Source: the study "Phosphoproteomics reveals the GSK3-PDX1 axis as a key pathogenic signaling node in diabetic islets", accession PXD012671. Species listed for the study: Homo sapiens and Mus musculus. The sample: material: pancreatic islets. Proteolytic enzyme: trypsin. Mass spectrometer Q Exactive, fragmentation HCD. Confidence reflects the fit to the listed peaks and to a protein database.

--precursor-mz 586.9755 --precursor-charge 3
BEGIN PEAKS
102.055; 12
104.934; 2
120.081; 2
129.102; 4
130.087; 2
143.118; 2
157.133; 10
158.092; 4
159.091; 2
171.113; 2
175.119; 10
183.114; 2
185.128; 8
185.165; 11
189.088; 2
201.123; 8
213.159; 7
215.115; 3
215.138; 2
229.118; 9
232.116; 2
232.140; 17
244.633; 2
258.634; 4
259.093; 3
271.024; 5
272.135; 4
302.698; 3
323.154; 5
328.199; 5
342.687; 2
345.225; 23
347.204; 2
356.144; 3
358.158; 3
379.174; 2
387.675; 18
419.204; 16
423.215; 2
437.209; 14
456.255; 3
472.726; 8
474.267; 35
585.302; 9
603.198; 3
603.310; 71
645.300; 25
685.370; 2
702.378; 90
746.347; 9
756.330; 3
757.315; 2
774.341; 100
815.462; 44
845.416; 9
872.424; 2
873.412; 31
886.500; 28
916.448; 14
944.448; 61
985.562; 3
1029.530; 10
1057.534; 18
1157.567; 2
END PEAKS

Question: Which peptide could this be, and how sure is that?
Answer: RDFPEEVAIVEELGR (prob. 99%)

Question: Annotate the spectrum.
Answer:
102.06 → E immonium
120.08 → F immonium
143.12 → int VA-28
157.13 → int AI-28
158.09 → y1-17
171.11 → int VA
175.12 → y1
185.13 → int AI
185.17 → int IV-28
201.12 → int EV-28
213.16 → int IV
215.12 → y2-17
229.12 → int EV
232.14 → y2
258.63 → b4^2
259.09 → int EE
272.14 → b2
323.15 → b5^2
328.20 → y3-17
342.69 → y6-18^2
345.23 → y3
356.14 → int PEE
358.16 → int EEV
387.68 → b6^2
419.20 → b3
437.21 → b7^2
456.26 → y4-18
472.73 → b8^2
474.27 → y4
585.30 → y5-18
603.31 → y5
645.30 → b5
702.38 → y6
746.35 → a6
756.33 → b6-18
757.32 → b6-17
774.34 → b6
815.46 → y7
845.42 → a7
873.41 → b7
886.50 → y8
916.45 → a8
944.45 → b8
985.56 → y9
1029.53 → a9
1057.53 → b9